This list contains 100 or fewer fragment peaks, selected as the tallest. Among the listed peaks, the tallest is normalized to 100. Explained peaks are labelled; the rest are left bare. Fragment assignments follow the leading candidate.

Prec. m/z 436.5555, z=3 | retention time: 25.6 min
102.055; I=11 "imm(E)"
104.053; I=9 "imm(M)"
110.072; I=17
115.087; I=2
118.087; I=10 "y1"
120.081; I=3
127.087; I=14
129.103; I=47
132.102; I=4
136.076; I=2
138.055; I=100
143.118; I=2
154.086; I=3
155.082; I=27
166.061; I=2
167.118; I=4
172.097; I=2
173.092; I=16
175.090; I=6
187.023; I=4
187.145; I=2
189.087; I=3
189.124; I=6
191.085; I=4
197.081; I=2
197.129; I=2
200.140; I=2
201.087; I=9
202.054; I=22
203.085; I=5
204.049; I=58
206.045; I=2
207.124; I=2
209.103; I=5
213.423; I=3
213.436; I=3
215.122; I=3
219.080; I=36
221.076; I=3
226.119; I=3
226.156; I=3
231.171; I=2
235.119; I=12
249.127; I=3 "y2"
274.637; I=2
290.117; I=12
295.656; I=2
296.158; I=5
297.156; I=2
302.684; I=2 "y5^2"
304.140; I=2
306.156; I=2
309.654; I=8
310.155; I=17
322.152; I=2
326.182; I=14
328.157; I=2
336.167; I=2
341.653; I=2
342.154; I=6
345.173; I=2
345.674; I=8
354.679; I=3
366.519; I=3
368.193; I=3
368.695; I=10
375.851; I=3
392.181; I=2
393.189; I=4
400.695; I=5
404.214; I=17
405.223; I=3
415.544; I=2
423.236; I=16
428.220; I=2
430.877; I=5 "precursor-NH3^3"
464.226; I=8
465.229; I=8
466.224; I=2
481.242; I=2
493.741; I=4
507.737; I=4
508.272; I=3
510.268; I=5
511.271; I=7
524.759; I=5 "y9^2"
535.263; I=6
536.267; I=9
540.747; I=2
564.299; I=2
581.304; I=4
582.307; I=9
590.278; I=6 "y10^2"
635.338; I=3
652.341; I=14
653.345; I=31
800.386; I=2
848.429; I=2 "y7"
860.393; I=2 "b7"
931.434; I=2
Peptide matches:
- KMAEEDRKAMV, 0.90
Modified residues: none; Chemical formula: C53H94N16O18S2; Calculated monoisotopic mass: 1306.6373 Da; Intensity explained: 7%; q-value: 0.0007; Organism: Homo sapiens; Order not shown by the fragments: A3-E4, E5-D6, K8-A9
Apparently also in the isolation window: AM(ox)AASPHAV, charge 2, m/z 435.71; its peaks: y2 189.124, b2 219.080, b3 290.117, y3 326.182, y4 423.236, y5 510.268, y6 581.304, y7 652.341

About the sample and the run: Sample: Homo sapiens. HLA-I complexes immunoprecipitated with cross-linked W6/32 antibody from 10^8 cells, C18 desalting, iRT spike-in; Easy-nLC 1200 with 450 mm C18 column, 120 min gradient, Q Exactive HF-X, DDA Top20 and DIA. Recorded for this sample: strain: HAP1; material: cultured cells; extract: HLA class I immunopeptides (W6/32 immunoprecipitation). The peptides were measured without protease digestion. Fragmentation was carried out by HCD.